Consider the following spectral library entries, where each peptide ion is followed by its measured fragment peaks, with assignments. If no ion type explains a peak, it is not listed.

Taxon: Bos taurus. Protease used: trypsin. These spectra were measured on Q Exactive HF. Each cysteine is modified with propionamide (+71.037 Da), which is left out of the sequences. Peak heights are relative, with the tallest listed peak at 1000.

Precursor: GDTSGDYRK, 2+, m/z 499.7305
<peaks>
(74.060 823) (imm(T))
(84.081 321) (imm(K-17))
(145.060 265) (a2)
(173.055 330) (b2)
(256.090 344) (b3-18)
(363.182 383) (y6^2)
(413.705 1000) (y7^2)
(466.277 524) (y3)
(638.329 887) (y5)
(725.354 876) (y6)
</peaks>
Conf.: 99%